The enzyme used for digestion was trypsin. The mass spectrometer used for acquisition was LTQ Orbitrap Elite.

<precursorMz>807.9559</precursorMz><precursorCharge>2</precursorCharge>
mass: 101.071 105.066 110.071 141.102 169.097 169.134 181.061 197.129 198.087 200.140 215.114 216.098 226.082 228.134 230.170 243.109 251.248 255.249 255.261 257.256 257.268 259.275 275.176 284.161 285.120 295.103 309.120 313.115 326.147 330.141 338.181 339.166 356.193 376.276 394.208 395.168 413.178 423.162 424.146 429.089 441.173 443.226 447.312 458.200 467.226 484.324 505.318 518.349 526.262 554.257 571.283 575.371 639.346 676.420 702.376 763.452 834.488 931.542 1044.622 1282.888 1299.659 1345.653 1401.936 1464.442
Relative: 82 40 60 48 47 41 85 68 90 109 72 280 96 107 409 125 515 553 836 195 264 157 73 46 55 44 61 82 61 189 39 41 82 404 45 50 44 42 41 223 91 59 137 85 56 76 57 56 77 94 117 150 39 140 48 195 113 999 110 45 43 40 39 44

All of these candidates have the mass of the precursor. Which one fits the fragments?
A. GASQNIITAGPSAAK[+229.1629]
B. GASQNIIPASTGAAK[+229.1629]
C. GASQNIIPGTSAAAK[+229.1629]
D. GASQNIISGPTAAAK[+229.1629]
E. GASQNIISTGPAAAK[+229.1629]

Candidate B. The b and y ions that match come to 8 for A, 12 for B, 10 for C, 8 for D and 8 for E.

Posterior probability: 0.99
Explained peaks: {"101.07": "a2", "198.09": "b3-H2O", "216.10": "b3", "230.17": "cleaved tag", "326.15": "b4-H2O", "330.14": "internal SQN", "356.19": "internal QNI", "376.28": "y1", "441.17": "b5-NH3", "443.23": "internal SQNI", "447.31": "y2", "458.20": "b5", "518.35": "y3", "554.26": "b6-NH3", "571.28": "b6", "575.37": "y4", "676.42": "y5", "763.45": "y6", "834.49": "y7", "931.54": "y8", "1044.62": "y9"}